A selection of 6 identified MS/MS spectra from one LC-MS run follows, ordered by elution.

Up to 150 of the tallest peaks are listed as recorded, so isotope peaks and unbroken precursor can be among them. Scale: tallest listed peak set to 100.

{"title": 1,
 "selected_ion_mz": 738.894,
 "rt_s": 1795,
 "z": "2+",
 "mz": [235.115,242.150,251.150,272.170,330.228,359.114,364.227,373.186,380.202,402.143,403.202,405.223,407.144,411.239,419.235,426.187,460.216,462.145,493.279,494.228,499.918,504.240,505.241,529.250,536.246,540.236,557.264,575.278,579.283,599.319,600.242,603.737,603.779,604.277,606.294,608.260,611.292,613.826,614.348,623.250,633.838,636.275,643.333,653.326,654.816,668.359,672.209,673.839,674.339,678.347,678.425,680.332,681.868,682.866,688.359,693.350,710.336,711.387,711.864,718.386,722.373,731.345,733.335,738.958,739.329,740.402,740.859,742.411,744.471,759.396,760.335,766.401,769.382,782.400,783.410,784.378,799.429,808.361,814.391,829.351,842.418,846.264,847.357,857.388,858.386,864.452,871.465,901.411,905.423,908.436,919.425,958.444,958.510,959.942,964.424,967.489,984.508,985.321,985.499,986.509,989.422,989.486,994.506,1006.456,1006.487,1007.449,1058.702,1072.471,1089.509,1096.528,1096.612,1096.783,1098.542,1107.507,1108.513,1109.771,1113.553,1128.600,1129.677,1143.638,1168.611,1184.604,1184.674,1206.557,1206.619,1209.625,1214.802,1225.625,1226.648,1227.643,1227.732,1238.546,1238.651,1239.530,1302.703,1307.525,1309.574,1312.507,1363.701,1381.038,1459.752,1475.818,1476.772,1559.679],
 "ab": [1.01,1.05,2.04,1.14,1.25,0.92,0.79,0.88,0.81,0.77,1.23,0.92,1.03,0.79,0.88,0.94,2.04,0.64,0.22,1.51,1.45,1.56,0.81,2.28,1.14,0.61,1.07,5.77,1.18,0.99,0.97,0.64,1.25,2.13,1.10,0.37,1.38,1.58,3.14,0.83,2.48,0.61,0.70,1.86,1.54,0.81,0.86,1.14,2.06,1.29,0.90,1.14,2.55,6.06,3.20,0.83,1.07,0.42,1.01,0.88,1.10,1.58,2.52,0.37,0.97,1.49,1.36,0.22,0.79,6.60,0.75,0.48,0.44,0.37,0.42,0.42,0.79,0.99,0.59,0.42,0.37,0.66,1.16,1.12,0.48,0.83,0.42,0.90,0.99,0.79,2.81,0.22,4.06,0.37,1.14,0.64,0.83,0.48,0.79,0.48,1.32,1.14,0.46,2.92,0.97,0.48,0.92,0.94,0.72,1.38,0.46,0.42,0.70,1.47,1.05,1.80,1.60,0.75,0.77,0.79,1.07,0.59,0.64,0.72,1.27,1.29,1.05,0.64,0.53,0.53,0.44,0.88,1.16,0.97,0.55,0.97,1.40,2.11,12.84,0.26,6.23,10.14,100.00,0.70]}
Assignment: LHLEGGANAWRPR 90%
Mods: none; Calculated monoisotopic mass: 1475.7746 Da; Bonds covered: 7 of 12; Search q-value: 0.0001; Stretches of unproven order: G5-A7, N8-A9, W10-R11, P12-R13
Peak annotations:
prec: 1476.77
y12: 1363.70
y4: 614.35
b2: 251.15
y10: 1113.55
y11^2: 613.83
y10-NH3: 1096.53
b7: 678.35
y11-NH3: 1209.63
y2: 272.17
y12-NH3^2: 673.84
y9: 984.51
y5-NH3: 668.36
b3: 364.23
y3-NH3: 411.24
y6: 799.43
b12-NH3^2: 643.33
y9-NH3: 967.49
y11: 1226.65
y11 iso1: 1227.64
y6-NH3: 782.40
b4: 493.28

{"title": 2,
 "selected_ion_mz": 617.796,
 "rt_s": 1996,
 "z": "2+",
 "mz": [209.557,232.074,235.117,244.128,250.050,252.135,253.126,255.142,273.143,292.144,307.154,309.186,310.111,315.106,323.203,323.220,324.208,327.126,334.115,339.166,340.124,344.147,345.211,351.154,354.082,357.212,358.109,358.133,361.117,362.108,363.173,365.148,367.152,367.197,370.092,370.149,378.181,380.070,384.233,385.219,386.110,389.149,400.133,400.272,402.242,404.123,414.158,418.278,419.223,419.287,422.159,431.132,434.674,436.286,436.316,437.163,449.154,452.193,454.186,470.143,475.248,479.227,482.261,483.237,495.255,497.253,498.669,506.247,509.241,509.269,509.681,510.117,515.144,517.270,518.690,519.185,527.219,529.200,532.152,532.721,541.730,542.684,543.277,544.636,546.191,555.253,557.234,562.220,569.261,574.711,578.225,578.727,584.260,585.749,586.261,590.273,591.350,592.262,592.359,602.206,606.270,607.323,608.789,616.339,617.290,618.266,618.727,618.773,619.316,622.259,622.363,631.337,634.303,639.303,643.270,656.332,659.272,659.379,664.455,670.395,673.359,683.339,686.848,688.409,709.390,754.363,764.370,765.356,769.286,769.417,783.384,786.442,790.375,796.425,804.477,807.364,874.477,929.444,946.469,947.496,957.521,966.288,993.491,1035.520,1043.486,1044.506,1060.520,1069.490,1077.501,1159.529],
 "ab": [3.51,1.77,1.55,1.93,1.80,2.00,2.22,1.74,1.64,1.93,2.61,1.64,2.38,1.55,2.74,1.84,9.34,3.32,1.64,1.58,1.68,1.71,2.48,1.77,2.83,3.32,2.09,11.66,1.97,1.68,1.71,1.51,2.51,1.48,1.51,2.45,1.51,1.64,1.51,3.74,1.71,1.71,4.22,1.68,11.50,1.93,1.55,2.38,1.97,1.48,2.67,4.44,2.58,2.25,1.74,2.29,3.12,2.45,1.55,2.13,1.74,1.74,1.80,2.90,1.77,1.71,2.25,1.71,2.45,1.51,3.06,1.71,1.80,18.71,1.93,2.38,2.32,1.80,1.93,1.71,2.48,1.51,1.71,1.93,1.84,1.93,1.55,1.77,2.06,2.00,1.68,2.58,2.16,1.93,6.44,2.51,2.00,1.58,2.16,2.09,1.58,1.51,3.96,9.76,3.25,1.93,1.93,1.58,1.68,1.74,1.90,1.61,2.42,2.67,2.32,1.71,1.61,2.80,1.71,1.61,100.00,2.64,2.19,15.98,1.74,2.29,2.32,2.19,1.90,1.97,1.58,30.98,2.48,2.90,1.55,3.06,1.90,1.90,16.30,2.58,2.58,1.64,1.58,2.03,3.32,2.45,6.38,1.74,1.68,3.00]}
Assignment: SSNC(cam)IGVDLNR 99%
Mods: carbamidomethylation on C4; Calculated monoisotopic mass: 1233.5772 Da; Bonds covered: 6 of 10; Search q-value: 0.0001; Stretches of unproven order: G6-V7, L9-R11
Peak annotations:
y6: 673.36
y7: 786.44
y4: 517.27
y8: 946.47
y3: 402.24
y9: 1060.52
b4-H2O: 431.13
prec-H2O^2: 608.79
y3-NH3: 385.22
y9-NH3: 1043.49
y7-NH3: 769.42
y8-NH3: 929.44
b5: 562.22
y6-NH3: 656.33
int(SNC(cam)): 362.11
y3-H2O: 384.23

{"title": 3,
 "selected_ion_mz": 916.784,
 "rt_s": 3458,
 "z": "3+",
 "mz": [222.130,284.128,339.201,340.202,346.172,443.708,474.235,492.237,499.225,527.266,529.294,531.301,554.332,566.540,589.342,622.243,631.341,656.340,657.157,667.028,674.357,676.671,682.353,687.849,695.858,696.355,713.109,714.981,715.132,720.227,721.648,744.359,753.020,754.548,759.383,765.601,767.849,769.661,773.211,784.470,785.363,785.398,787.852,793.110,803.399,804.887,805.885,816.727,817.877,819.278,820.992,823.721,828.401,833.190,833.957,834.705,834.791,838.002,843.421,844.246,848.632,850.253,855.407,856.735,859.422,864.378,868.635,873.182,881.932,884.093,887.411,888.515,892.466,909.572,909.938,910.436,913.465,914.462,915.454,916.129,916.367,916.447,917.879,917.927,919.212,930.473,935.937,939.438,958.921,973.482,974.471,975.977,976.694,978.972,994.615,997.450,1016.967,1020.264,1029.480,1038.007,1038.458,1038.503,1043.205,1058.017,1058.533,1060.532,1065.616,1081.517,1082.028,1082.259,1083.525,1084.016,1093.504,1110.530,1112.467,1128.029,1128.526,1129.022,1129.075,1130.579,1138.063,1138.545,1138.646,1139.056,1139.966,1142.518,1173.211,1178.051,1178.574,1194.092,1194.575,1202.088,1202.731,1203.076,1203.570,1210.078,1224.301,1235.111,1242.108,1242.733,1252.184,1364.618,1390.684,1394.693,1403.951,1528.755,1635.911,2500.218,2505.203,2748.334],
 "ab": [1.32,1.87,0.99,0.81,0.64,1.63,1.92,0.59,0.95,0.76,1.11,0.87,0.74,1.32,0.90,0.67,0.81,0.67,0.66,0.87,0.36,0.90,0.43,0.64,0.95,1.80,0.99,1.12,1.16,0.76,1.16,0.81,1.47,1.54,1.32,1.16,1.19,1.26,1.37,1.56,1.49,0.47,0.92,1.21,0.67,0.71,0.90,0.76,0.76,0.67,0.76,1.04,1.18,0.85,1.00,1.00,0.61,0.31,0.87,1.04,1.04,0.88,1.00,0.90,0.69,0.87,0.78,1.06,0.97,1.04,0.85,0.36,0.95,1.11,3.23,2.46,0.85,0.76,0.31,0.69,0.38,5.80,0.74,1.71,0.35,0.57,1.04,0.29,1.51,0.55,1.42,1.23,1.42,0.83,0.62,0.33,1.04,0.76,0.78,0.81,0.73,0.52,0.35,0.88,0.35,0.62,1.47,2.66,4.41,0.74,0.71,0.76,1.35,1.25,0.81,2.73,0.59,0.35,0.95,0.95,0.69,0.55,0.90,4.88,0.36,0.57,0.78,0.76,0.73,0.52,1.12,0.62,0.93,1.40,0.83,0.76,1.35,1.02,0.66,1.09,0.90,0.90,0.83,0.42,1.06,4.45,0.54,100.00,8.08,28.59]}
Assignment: TFPQLSQQGAYHPYTHVYTPADVK 90%
Mods: none; Calculated monoisotopic mass: 2747.3344 Da; Bonds covered: 12 of 23; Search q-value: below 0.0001; Stretches of unproven order: T1-F2, G9-A10, Y11-H12, P13-Y14, T15-H16, V17-T19, P20-A21, D22-K24
Peak annotations:
y22: 2500.22
prec: 2748.33
y19^2 iso1: 1082.03
y16^2: 909.94
y19^2: 1081.52
y16^2 iso1: 910.44
b4: 474.24
b19^2: 1110.53
b21^2: 1194.58
y5: 529.29
int(PQL): 339.20
y12^2: 695.86
y8: 892.47
y10: 1130.58
y12: 1390.68
y18^2: 1038.01
y18-NH3^2: 1029.48
y20^2: 1138.06
b6-H2O: 656.34
y22-NH3^2: 1242.11
b3: 346.17
y21^2: 1202.09
b8: 930.47
y18^2 iso1: 1038.50
int(PQLSQQ): 682.35
b6: 674.36
b10: 1058.53

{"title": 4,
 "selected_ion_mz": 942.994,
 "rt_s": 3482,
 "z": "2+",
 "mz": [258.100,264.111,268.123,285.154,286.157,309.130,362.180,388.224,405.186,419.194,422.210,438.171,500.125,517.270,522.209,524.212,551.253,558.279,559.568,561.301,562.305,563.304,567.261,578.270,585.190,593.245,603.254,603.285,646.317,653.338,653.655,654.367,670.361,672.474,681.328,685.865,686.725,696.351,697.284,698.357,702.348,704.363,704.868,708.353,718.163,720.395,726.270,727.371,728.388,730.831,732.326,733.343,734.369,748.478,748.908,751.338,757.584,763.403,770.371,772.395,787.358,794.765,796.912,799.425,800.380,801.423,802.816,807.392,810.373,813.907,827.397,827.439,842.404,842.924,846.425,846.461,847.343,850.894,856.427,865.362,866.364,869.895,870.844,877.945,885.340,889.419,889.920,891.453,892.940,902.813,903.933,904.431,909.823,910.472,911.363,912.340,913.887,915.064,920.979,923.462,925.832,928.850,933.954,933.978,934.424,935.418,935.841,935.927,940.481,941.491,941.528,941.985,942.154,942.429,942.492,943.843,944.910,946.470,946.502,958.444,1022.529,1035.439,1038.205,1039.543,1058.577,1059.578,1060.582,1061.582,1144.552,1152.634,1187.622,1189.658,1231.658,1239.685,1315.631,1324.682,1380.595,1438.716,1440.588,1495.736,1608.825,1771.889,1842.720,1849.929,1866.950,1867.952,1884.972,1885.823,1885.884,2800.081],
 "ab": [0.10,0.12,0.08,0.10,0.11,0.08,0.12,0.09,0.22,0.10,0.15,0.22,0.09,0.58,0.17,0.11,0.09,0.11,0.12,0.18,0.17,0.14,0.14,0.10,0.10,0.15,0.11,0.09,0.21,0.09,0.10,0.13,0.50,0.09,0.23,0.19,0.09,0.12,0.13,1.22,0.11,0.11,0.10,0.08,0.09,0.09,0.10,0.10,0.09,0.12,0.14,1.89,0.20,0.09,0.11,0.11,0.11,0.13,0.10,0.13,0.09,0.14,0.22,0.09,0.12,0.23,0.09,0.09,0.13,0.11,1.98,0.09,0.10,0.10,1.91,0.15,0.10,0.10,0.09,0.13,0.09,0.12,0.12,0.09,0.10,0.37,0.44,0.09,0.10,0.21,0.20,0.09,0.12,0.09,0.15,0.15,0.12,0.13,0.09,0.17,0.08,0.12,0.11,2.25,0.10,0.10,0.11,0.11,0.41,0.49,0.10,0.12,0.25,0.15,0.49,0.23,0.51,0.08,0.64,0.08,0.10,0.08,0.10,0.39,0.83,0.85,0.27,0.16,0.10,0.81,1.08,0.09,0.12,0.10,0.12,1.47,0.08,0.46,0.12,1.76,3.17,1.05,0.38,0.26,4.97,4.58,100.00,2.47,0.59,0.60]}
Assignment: LYLGNHEIVLSEENVR 90%
Mods: none; Calculated monoisotopic mass: 1883.9741 Da; Bonds covered: 13 of 15; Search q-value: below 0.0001; Stretches of unproven order: N14-R16
Peak annotations:
prec: 1884.97
y14: 1608.83
prec-H2O^2: 933.98
b7: 827.40
y7: 846.43
y6: 733.34
y13: 1495.74
y11: 1324.68
b6: 698.36
y10: 1187.62
y15: 1771.89
y9 iso1: 1059.58
y9: 1058.58
b10: 1152.63
y4: 517.27
a6: 670.36
y12: 1438.72
b8: 940.48
b9: 1039.54
y9 iso2: 1060.58
b6-NH3: 681.33
y5: 646.32
b5: 561.30
b8-NH3: 923.46
y9 iso3: 1061.58
b7-NH3: 810.37
b9-NH3: 1022.53
y3: 388.22
y15-NH3^2: 877.95

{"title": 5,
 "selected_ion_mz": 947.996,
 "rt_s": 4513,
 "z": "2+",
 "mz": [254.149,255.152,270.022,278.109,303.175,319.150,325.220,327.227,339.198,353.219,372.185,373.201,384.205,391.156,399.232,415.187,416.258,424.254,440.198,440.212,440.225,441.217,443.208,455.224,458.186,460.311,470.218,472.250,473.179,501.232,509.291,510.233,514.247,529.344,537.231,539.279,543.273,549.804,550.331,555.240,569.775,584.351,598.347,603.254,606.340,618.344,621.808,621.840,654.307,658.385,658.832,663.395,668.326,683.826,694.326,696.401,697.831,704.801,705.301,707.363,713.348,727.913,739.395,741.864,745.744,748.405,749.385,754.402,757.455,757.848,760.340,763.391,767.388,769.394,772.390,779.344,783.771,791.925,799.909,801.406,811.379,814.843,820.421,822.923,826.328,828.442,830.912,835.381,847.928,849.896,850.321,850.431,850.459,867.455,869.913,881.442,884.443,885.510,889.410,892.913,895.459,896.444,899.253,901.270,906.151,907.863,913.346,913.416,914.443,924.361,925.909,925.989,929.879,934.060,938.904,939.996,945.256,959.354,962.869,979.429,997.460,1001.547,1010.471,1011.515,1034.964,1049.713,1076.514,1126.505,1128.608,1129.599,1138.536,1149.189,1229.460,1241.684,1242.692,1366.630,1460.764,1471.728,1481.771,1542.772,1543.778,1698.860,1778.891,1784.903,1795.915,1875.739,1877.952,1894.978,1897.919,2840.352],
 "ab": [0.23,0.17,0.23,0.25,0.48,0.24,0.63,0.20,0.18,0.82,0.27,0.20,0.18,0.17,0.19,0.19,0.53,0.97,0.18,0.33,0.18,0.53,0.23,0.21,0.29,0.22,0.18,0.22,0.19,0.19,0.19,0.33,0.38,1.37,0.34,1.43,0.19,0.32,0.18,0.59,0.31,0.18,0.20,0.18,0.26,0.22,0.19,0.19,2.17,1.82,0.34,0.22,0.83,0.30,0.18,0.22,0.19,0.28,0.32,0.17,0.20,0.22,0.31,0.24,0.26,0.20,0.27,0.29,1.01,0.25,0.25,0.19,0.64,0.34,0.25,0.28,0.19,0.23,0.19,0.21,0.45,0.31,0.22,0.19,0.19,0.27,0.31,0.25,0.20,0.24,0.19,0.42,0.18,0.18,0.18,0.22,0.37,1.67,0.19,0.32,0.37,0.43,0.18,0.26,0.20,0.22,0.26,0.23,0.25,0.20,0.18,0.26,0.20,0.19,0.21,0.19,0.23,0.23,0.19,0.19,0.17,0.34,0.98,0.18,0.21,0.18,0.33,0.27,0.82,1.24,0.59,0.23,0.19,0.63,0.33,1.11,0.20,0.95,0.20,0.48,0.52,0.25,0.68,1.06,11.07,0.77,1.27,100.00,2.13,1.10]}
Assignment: VPGVADDIQDQVELLQR 90%
Mods: none; Calculated monoisotopic mass: 1893.9796 Da; Bonds covered: 14 of 16; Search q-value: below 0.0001; Stretches of unproven order: Q9-D10, Q16-R17
Peak annotations:
prec: 1894.98
y16: 1795.92
b7: 654.31
y5: 658.39
y7: 885.51
b6: 539.28
y4: 529.34
b13: 1366.63
y6: 757.46
b10: 1010.47
b5: 424.25
y12: 1471.73
b4: 353.22
y16-NH3: 1778.89
b8: 767.39
y10: 1241.68
a4: 325.22
b11: 1138.54
y3: 416.26
y13 iso1: 1543.78
y2: 303.18
y13: 1542.77
y10 iso1: 1242.69
a8: 739.40
b8-H2O: 749.39
y15: 1698.86
b3: 254.15
y3-NH3: 399.23

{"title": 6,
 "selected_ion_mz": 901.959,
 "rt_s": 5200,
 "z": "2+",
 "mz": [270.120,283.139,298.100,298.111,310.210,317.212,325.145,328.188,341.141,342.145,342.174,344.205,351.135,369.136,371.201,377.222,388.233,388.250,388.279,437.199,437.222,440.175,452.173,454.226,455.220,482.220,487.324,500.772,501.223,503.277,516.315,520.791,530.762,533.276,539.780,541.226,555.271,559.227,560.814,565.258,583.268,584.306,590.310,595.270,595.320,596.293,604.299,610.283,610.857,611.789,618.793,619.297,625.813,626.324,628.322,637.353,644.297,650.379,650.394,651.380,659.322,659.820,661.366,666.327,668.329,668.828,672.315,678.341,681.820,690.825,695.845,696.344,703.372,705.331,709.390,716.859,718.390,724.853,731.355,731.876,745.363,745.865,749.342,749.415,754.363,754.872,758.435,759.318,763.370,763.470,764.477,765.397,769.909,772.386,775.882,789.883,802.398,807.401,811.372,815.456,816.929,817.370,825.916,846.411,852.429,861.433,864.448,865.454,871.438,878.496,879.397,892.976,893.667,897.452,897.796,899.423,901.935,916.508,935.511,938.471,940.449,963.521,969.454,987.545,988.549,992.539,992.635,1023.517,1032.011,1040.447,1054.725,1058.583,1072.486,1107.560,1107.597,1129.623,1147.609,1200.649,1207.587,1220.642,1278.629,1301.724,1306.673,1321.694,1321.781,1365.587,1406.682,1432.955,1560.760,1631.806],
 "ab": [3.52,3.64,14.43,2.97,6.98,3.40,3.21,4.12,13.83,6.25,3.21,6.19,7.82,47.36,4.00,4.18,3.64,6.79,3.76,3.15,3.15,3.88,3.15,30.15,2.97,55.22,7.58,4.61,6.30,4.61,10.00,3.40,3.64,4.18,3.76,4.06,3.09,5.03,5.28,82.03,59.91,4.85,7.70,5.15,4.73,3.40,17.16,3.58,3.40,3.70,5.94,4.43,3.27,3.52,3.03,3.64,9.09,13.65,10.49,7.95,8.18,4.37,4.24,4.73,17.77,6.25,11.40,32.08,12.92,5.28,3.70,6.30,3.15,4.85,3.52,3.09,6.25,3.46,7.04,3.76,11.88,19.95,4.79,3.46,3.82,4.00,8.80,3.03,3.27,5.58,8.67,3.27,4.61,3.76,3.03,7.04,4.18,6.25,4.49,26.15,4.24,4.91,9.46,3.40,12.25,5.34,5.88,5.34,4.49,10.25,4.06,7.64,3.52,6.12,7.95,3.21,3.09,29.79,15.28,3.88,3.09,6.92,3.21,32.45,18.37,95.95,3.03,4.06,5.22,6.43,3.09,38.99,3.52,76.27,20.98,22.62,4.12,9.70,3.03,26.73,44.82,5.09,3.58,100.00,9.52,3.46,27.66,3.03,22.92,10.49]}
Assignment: (pyro)-QQEITIDC(cam)TRPFAIK 90%
Mods: cyclisation to pyroglutamate on the N-terminus and carbamidomethylation on C8; Calculated monoisotopic mass: 1801.9033 Da; Bonds covered: 5 of 14; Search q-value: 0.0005; Stretches of unproven order: Q1-E3, C8-K15
Peak annotations:
y11: 1321.69
y8: 992.54
b5-H2O: 565.26
y9: 1107.56
b5: 583.27
b4: 482.22
b3: 369.14
b6-H2O: 678.34
a4: 454.23
y10: 1220.64
y7-NH3: 815.46
a3: 341.14
b3-H2O: 351.14
b6: 696.34
a3 iso1: 342.15
b7: 811.37
a5: 555.27

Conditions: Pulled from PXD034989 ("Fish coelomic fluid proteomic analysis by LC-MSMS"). Cleavage enzyme: trypsin. Analysis was carried out on timsTOF Pro.